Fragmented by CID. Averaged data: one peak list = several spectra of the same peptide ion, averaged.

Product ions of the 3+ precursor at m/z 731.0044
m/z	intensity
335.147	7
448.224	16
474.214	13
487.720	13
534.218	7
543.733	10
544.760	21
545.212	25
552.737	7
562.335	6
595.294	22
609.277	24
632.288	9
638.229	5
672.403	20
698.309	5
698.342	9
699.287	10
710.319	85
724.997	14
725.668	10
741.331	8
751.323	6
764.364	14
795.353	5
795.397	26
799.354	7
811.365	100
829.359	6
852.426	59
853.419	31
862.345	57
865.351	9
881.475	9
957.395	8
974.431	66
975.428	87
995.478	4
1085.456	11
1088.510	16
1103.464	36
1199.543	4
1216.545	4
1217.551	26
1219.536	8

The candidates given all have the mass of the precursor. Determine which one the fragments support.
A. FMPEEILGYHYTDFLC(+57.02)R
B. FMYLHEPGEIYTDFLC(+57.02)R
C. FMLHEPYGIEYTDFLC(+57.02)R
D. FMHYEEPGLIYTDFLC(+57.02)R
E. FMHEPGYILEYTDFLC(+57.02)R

The peptide is FMHEPGYILEYTDFLC(+57.02)R (E).

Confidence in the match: 0.99
Annotation: 335.147 y(2), 448.224 y(3), 595.294 y(4), 710.319 y(5), 811.365 y(6), 974.431 y(7), 487.720 y(7)^2, 1103.464 y(8), 1216.545 y(9), 545.212 b(4), 699.287 b(6), 862.345 b(7), 975.428 b(8), 1088.510 b(9), 544.760 b(9)^2, 1217.551 b(10), 609.277 b(10)^2, 741.331 b(12)^2, 1085.456 y(8)-H2O, 543.733 y(8)-NH3^2, 1199.543 b(10)-H2O, 724.997 parent-H2O^3